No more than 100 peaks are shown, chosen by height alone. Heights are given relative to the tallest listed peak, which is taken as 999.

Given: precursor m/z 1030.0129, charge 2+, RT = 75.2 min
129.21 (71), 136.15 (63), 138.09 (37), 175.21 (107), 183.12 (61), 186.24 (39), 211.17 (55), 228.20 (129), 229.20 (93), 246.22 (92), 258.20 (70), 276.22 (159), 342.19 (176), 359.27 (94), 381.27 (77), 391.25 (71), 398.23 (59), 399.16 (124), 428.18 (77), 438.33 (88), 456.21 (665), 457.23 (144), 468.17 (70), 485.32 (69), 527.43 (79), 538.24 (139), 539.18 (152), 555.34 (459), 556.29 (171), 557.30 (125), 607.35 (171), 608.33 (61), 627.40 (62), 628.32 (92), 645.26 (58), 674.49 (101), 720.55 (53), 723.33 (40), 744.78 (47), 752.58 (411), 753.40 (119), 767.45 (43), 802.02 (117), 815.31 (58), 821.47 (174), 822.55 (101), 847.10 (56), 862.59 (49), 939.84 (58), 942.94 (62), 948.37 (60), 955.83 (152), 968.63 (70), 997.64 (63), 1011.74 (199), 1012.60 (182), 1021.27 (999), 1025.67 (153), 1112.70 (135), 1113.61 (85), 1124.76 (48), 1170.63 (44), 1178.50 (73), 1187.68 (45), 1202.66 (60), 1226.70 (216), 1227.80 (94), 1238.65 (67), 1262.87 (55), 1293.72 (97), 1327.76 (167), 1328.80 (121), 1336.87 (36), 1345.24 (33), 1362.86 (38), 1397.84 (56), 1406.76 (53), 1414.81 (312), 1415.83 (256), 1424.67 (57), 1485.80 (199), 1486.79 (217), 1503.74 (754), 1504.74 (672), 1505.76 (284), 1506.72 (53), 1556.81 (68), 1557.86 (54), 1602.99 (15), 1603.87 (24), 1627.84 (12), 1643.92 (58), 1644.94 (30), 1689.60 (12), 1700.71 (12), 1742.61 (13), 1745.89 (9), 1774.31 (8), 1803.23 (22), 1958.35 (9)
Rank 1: QEGTSAASTNSGFFTTLIAR
ID confidence: 0.99
Mods: none
Calculated mass: 2058.0018 Da
Backbone bonds with an ion: 16 of 19
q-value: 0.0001
Residues whose order the peaks leave open: Q1-E2, G3-T4, T16-L17
Interpreted peaks: 1021.27 -> precursor-H2O 2+, 555.34 -> y5-H2O, 1414.81 -> y13, 1415.83 -> y13 iso1, 1486.79 -> b15, 1226.70 -> y11, 1485.80 -> y14, 342.19 -> y3-NH3, 821.47 -> y7, 1327.76 -> y12, 1025.67 -> y9, 1112.70 -> y10, 228.20 -> y2-H2O, 399.16 -> b4-NH3, 1328.80 -> y12 iso1, 175.21 -> y1, 822.55 -> y7 iso1, 674.49 -> y6, 359.27 -> y3, 1227.80 -> y11 iso1, 628.32 -> b7-NH3, 246.22 -> y2, 1113.61 -> y10 iso1, 258.20 -> b2, 968.63 -> y8, 485.32 -> b5-H2O, 1556.81 -> y15, 1238.65 -> b13, 627.40 -> b7-H2O, 398.23 -> b4-H2O, 815.31 -> b9-H2O, 645.26 -> b7, 1643.92 -> y16, 1397.84 -> y13-NH3, 1557.86 -> y15 iso1, 1644.94 -> y16 iso1

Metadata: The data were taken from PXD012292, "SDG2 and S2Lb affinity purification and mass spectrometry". Material from Arabidopsis thaliana was analysed. Conditions of this sample: material: seedlings; time: 10 days old. Digestion protease: trypsin. The data come from Orbitrap Fusion. Fragment tolerance: 0.5 m/z.